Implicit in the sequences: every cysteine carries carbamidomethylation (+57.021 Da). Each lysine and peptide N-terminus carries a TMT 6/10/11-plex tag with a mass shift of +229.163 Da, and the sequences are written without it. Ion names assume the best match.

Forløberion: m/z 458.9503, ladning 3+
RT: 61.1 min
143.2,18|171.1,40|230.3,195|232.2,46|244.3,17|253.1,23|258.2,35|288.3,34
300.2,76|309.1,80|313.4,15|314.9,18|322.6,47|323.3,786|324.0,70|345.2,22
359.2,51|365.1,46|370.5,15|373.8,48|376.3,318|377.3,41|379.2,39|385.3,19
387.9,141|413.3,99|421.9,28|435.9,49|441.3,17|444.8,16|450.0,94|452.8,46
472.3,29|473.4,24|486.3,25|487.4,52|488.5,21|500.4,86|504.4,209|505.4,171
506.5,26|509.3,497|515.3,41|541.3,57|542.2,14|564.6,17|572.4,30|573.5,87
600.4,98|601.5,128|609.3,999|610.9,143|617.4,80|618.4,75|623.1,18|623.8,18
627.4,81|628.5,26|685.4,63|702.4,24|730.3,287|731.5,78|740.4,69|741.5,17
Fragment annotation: 509.3 y6(2+), 376.3 y1, 601.5 y3-17, 600.4 y3-18, 500.4 b6(2+), 627.4 b3-17, 435.9 b5(2+), 515.3 b2, 377.3 y1+i, 379.2 b4(2+), 628.5 b3-17+i
Peptide matches:
  ERELLEK (confidence 0.99)
Mods: only the fixed ones
Cleavages seen: 5 of 6
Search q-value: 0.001
Observed mass: 1373.829 Da

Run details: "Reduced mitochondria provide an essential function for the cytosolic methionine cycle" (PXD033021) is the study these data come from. Organism: Paratrimastix pyriformis. Conditions of this sample: material: cells; tmt channels: differential centrifugation subcellular fractions (LOPIT). Enzyme used for proteolysis: trypsin. Fragmentation was carried out by CID, with Orbitrap Fusion as the instrument. Fragment m/z values are accurate only to about 0.5.